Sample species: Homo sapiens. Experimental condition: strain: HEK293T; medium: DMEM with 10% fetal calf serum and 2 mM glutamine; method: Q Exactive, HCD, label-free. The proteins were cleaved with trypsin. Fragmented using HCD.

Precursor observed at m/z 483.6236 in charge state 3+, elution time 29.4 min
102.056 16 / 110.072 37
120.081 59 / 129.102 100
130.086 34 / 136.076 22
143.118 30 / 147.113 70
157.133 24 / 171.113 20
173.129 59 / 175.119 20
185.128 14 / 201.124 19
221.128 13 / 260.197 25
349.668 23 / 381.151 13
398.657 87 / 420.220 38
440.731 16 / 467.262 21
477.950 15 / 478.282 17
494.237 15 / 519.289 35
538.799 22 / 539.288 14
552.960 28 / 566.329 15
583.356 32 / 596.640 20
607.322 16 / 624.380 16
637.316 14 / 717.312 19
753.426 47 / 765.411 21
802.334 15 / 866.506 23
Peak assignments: 147.11: y1 | 260.20: y2 | 624.38: y5 | 753.43: y6 | 866.51: y7 | 583.36: b5 | 538.80: b9++ | 129.10: y1-H2O | 130.09: y1-NH3 | 467.26: b4-NH3 | 566.33: b5-NH3 | 477.95: precursor-NH3+++ | 381.15: ENH internal | 494.24: IENH internal | 102.06: immonium E | 110.07: immonium H | 478.28: precursor-NH3+++ 13C
Leading candidate: KVQQVIENHILK (confidence 99%)
Modified residues: none
Elemental formula: C65H113N19O18
Theoretical neutral mass: 1447.8511 Da
Mass error: -1.5 ppm
From protein: DNA-binding protein RFXANK (RFXANK, O14593)
Organism: Homo sapiens
Precursor neutral mass: 1447.849 Da